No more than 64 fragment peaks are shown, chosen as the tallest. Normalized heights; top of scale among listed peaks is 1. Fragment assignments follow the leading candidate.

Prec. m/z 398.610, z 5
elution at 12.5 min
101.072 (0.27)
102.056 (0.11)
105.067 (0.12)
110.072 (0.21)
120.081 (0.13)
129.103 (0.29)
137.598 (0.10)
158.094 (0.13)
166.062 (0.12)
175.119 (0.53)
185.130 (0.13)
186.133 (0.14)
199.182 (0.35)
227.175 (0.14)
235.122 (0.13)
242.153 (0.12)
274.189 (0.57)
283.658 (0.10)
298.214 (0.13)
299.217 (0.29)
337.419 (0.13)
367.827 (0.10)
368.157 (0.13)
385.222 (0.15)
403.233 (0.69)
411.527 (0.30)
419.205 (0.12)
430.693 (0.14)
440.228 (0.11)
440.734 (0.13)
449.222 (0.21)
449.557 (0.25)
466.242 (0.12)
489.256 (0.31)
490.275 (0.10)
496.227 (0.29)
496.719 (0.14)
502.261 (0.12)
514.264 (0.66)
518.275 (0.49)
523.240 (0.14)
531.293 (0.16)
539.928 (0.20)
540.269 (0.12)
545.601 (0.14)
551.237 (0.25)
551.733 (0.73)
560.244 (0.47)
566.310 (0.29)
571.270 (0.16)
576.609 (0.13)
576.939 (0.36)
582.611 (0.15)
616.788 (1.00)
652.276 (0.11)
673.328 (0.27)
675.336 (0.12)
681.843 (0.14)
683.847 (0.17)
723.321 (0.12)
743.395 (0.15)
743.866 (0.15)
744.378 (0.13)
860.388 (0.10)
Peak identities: 175.12 is y1 +R | 274.19 is y2 +V | 137.60 is y2++ | 403.23 is y3 +E | 531.29 is y4 +Q | 683.85 is y11++ | 545.60 is y13+++ +MH | 227.18 is b2 +IL | 673.33 is b11++ | 449.22 is b11+++ | 158.09 is y1-NH3 | 385.22 is y3-H2O | 514.26 is y4-NH3 | 675.34 is y11-NH3++ | 743.87 is y12-NH3++ | 199.18 is a2 | 101.07 is immonium Q | 102.06 is immonium E | 110.07 is immonium H | 449.56 is b11+++ isotope
Matches: {"ILQMHANHREDIQEVR": "99%"}
Modifications: none; Molecular formula: C83H137N29O26S; Calculated monoisotopic mass: 1988.0010 Da; Share of listed intensity explained: 37%; Bonds covered: 8 of 15; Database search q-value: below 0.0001; From protein: Elongation factor G (fusA, A0A8S0W1Y7); Taxon: Acididesulfobacillus acetoxydans; Observed mass: 1988.014 Da; Order not fixed by the main ion series: M4-H5, A6-D11

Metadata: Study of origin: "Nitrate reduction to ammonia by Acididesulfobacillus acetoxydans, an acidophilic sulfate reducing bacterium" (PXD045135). Sample organism: Acididesulfobacillus acetoxydans. Sample details: strain: DSM 29876; material: cells; medium: anoxic basal medium with glycerol and yeast extract; time: mid-exponential phase; treatment: nitrate as electron acceptor (20 mM nitrate). Proteolysis: trypsin. Instrument: Orbitrap Exploris 480 (fragmentation by HCD).